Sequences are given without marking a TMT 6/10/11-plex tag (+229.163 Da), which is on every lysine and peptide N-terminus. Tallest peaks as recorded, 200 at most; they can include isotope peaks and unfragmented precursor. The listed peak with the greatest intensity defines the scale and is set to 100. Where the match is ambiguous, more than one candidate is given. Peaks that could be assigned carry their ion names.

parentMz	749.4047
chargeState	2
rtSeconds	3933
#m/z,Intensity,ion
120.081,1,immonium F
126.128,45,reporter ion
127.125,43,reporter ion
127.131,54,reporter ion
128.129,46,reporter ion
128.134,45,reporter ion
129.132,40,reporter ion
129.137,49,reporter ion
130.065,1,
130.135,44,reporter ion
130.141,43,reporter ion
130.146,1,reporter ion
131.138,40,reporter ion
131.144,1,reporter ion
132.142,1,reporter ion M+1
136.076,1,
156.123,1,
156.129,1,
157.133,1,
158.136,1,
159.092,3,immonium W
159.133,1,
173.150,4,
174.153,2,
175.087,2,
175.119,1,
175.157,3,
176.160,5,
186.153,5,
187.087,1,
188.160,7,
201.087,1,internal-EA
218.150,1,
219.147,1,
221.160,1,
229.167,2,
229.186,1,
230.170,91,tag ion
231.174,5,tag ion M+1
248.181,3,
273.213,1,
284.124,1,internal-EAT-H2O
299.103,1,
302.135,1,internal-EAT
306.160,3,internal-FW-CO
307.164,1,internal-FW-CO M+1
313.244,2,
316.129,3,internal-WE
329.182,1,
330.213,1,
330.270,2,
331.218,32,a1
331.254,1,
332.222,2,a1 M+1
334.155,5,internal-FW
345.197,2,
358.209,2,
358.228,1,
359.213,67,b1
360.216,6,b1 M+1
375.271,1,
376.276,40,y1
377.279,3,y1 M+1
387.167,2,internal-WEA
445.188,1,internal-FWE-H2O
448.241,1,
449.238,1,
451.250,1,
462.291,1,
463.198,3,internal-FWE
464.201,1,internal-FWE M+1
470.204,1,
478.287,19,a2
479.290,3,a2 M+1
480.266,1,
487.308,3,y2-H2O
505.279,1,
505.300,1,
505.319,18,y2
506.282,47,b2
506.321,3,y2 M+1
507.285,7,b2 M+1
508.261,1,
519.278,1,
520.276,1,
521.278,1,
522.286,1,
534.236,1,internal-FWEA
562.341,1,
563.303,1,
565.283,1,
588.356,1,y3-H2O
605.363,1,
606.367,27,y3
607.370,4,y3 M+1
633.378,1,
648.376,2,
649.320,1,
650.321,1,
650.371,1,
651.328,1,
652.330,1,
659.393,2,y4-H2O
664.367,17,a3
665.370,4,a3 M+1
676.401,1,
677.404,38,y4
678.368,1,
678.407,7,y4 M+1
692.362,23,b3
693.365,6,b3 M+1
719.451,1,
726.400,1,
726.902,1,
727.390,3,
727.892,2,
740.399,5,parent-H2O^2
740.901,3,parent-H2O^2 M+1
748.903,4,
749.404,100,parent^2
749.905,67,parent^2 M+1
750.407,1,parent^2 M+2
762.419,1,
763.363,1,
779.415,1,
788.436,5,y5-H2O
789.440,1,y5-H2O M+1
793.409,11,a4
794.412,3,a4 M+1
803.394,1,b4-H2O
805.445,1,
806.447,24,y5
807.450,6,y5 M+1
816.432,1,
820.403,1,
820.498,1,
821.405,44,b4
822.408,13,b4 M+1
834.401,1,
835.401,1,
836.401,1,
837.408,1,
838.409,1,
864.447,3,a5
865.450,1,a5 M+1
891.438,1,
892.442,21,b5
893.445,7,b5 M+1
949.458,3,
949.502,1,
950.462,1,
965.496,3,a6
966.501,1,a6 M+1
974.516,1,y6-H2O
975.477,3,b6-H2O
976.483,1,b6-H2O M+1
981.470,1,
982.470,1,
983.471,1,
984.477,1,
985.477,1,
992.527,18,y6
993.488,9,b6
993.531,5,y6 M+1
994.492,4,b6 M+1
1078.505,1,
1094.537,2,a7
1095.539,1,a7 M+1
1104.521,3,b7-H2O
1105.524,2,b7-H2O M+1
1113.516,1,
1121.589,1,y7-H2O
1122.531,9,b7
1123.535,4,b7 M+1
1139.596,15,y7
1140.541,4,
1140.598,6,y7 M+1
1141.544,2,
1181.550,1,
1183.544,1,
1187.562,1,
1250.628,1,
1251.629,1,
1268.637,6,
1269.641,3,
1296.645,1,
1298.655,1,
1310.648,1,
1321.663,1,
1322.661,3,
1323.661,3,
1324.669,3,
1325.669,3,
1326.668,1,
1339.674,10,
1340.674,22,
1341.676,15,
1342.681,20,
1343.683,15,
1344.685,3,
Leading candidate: EFWEATEK (0.99)
Modified residues: only the fixed ones | Theoretical neutral mass: 1496.7917 Da | Cleavages seen: 7 of 7 | From protein: Eukaryotic translation initiation factor 3 subunit A (eIF3a, Q9VN25) | Location: 726-733 | Protein's organism: Drosophila melanogaster | Precursor neutral mass: 1496.795 Da

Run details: Derived from Drosophila melanogaster. Proteolytic enzyme: trypsin. Run on Orbitrap Fusion, fragmented with HCD.